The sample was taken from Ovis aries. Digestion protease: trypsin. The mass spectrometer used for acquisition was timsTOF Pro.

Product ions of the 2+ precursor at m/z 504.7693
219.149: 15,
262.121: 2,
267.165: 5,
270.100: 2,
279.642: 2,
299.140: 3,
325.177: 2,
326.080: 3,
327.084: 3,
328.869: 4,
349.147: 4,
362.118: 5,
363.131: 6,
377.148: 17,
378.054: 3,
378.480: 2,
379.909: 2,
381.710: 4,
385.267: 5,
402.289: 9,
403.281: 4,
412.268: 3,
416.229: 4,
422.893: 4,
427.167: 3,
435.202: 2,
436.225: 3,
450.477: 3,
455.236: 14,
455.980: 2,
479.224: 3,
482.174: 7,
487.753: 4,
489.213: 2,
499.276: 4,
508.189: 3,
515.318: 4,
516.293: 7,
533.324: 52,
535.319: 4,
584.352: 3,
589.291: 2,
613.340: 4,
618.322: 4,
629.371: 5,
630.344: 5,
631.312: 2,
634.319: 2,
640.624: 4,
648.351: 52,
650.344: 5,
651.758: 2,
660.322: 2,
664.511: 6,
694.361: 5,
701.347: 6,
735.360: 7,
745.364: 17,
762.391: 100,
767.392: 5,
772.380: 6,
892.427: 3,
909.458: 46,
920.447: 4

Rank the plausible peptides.
VFNDMKVR 0.99

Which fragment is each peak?
- 402.289: y3+
- 533.324: y4+
- 267.165: y4++
- 648.351: y5+
- 762.391: y6+
- 909.458: y7+
- 455.236: y7++
- 735.360: b6+
- 516.293: y4-NH3+
- 630.344: y5-H2O+
- 631.312: y5-NH3+
- 745.364: y6-NH3+
- 892.427: y7-NH3+
- 219.149: a2+
- 262.121: internal FN
- 377.148: internal FND
- 489.213: internal NDMK
- 508.189: internal FNDM

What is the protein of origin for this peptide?
Cofilin-1 (CFL1, Q6B7M7), residues 14 to 21; number of other genes with the same peptide: 2.